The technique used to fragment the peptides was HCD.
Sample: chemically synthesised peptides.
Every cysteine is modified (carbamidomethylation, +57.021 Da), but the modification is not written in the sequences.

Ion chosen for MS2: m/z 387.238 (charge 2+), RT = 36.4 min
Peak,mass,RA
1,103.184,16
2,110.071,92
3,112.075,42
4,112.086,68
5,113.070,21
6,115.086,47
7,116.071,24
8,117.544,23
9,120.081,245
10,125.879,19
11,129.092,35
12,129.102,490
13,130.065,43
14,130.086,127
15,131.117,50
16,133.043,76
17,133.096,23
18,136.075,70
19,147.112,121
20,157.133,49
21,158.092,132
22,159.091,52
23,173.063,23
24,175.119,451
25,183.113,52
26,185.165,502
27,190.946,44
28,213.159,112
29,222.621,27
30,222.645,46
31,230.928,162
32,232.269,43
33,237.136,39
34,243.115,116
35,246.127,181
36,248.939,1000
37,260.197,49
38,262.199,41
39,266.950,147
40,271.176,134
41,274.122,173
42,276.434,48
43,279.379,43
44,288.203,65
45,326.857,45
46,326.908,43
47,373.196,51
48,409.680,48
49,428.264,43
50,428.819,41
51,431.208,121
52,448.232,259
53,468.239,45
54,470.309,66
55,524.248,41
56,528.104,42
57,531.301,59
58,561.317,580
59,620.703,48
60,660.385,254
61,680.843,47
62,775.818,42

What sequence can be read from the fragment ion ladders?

Converting the precursor at m/z 387.238 (2+) to neutral mass gives 772.461 Da.

y series, reading in from the C-terminus, initial value water plus a proton (19.018):
y1 175.119: +156.101 = R
y2 288.203: +113.084 = L/I
y3 448.232: +160.029 = C(+57.02)
y4 561.317: +113.085 = L/I
y5 660.385: +99.068 = V
Last y ion to whole peptide (MH+): 113.08 = L/I

Spectrum assigned to IVICLR (calc. 772.463 Da). The mass differences alone cannot distinguish L from I.

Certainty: firm, 99%
Assignments: [(561.317, "y(4)"), (185.165, "a(2)"), (175.119, "y(1)"), (448.232, "y(3)"), (660.385, "y(5)"), (271.176, "y(2)-NH3"), (158.092, "y(1)-NH3"), (431.208, "y(3)-NH3"), (213.159, "b(2)"), (133.043, "immonium C(cam)"), (112.086, "immonium R-NH3"), (288.203, "y(2)")]